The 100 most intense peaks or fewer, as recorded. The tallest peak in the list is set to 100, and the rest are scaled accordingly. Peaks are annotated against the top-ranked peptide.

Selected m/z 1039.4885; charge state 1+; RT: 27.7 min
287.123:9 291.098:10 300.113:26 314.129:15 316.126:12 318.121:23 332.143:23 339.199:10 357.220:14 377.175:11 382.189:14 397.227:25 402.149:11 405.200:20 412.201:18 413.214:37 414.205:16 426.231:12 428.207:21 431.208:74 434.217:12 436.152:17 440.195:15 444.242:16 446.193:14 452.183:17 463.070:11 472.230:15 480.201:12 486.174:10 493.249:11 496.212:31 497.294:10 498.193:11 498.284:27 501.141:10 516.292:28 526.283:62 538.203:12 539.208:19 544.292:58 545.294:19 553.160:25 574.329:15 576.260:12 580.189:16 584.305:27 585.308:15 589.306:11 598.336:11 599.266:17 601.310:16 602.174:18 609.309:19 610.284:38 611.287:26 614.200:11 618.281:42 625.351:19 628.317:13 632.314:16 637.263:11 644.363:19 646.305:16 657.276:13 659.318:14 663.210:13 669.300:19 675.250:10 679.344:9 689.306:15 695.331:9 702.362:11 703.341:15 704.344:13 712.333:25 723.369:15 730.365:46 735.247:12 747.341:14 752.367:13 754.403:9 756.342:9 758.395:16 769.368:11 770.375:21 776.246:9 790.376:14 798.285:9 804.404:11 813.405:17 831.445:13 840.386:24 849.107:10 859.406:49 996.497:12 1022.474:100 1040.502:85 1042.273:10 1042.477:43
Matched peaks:
- 496.212: y5
- 609.309: y6
- 318.121: b3
- 431.208: b4
- 544.292: b5
- 601.310: b6
- 730.365: b7
- 526.283: b5-H2O
- 712.333: b7-H2O
- 769.368: b8-H2O
- 840.386: b9-H2O
- 516.292: a5
- 702.362: a7
- 1022.474: precursor-NH3
- 545.294: b5 iso1
Ranked matches:
- TSELLGEGAY (prob. 99%)
Monoisotopic mass: 1038.4870 Da; Precursor mass error: -5.5 ppm; Cleavages seen: 5 of 9; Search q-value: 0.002; Organism: Homo sapiens; Precursor neutral mass: 1038.481 Da; Residues whose order the peaks leave open: T1-E3, G8-Y10

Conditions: Species: Homo sapiens. The experiment did not involve protease digestion of the sample. The instrument used was Bruker Daltonics timsTOF series.